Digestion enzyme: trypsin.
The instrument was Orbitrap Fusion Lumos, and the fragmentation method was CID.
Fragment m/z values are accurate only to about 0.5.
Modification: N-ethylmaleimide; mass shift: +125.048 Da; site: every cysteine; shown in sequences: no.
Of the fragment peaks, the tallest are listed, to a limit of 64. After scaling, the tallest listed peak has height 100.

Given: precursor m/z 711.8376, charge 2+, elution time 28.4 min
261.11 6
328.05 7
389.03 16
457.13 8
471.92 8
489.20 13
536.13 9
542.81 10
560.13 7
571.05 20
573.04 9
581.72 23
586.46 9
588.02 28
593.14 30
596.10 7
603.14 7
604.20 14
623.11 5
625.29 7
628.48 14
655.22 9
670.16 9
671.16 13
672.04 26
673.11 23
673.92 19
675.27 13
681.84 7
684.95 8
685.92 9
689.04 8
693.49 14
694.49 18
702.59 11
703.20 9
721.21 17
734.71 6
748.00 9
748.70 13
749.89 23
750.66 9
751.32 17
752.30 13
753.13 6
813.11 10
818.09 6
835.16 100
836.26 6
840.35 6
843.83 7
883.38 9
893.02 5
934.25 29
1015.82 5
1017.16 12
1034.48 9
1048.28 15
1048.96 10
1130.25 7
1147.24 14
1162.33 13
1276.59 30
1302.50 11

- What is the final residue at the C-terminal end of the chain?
  Lysine, i.e. K.

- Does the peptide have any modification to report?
  None to report.

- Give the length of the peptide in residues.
  It has 12 residues.

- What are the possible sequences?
  MENNVNQGFLEK
Confidence: 99%

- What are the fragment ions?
  389.03 y3 | 536.13 y4 | 593.14 y5 | 721.21 y6 | 835.16 y7 | 934.25 y8 | 1048.28 y9 | 1162.33 y10 | 581.72 y10(2+) | 588.02 b5 | 1147.24 b10 | 471.92 b4-NH3 | 571.05 b5-NH3 | 684.95 b6-NH3 | 813.11 b7-NH3 | 1017.16 b9-NH3 | 1130.25 b10-NH3 | 560.13 a5 | 702.59 p-H2O(2+) | 836.26 y7 isotope

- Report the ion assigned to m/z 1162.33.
  That's y10 at m/z 1162.33, in other words the last 10 residues (NNVNQGFLEK), charge 1+.

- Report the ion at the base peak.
  m/z 835.16: y7, the last 7 residues (NQGFLEK), charge 1+.